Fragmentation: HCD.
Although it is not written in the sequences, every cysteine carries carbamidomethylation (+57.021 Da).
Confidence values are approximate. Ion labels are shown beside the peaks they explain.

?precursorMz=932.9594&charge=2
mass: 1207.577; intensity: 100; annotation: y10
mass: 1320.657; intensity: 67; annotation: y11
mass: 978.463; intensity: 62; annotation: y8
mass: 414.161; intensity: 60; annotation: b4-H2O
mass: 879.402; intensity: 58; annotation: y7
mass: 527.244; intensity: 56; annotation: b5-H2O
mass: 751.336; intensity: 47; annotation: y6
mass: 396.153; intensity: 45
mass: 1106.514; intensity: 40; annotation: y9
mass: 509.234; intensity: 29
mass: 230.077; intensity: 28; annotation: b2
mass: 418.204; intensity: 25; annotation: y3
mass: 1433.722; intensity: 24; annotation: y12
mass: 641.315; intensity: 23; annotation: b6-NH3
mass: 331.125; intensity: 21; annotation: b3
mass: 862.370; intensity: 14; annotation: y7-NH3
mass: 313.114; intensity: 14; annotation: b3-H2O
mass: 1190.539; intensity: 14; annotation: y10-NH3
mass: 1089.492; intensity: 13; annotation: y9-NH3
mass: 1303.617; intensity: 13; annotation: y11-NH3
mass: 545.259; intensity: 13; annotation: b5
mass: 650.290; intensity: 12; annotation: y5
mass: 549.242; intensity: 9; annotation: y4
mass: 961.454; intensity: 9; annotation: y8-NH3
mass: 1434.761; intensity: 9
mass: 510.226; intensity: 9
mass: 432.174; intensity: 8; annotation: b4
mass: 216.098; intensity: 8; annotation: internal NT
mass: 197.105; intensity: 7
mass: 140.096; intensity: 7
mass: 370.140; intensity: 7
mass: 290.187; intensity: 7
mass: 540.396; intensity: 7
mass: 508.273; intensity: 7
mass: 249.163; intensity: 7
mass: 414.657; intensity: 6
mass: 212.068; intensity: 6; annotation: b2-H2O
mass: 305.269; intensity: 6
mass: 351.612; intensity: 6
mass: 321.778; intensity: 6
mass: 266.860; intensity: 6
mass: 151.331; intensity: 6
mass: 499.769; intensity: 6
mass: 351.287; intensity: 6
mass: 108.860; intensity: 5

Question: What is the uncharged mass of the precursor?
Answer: The calculation (m/z − 1.00728) × 2 returns 1863.904 Da.

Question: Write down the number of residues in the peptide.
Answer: Residue count: 16.

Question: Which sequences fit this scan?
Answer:
#1 DNTTLLTQVQTTMREN (high)

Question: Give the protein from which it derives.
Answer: Dynactin subunit 2 (DCTN2, Q13561), residues 366 to 381.

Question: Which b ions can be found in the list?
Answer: b2, b3, b4 and b5.

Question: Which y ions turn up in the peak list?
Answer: y3, y4, y5, y6, y7, y8, y9, y10, y11 and y12.

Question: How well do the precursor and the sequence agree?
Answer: Theoretical m/z 932.9571; mass error +2.5 ppm.